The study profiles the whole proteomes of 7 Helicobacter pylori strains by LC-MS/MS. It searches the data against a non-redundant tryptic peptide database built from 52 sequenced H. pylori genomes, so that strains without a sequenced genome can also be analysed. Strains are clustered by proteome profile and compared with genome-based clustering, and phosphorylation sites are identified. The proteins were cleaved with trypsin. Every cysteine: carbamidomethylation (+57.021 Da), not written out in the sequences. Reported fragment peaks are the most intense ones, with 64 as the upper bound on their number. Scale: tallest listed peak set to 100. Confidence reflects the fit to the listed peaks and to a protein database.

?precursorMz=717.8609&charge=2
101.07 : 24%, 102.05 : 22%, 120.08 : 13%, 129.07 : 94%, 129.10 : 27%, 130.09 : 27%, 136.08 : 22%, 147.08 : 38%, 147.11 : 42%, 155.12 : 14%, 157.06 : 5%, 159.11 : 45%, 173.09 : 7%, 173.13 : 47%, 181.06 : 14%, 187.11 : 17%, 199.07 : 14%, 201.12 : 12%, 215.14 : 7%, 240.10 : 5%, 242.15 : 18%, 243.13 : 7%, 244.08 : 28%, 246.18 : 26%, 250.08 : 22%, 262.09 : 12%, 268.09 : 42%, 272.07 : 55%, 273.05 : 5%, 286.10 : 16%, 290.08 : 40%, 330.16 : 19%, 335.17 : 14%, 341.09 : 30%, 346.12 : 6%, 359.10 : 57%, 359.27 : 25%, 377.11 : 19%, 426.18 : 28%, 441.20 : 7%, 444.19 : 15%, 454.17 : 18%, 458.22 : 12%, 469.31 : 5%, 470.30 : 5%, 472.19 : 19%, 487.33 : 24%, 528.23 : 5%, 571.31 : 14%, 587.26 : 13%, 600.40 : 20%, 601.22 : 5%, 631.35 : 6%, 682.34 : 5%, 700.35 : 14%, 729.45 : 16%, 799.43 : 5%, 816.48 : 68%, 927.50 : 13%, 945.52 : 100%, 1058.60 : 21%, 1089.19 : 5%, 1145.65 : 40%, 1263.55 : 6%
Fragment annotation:
* 147.11 = y1 +K
* 246.18 = y2 +V
* 359.27 = y3 +I
* 487.33 = y4 +Q
* 600.40 = y5 +I
* 729.45 = y6 +E
* 816.48 = y7 +S
* 945.52 = y8 +E
* 1058.60 = y9 +I
* 1145.65 = y10 +S
* 290.08 = b2 +EC
* 377.11 = b3 +S
* 129.10 = y1-H2O
* 130.09 = y1-NH3
* 469.31 = y4-H2O
* 470.30 = y4-NH3
* 927.50 = y8-H2O
* 272.07 = b2-H2O
* 359.10 = b3-H2O
* 472.19 = b4-H2O
* 102.05 = a1
* 262.09 = a2
* 173.13 = SI-CO internal
* 201.12 = SI internal
* 215.14 = IE-CO internal
* 242.15 = IQ internal
* 243.13 = IE internal
* 330.16 = SIE internal
* 346.12 = ESE internal
* 458.22 = SEIQ internal
* 101.07 = imm(Q)
Best candidate: ECSIESEIQIVK - 99%
Mods: only the fixed ones | Theoretical neutral mass: 1433.7072 Da | Share of listed intensity explained: 59% | Bond coverage: 10 of 11 | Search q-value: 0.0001 | Source protein: Porphobilinogen deaminase (hemC, A0AAD1G4J4) | Protein positions: 28-39 | Order taken from the database: E1-C2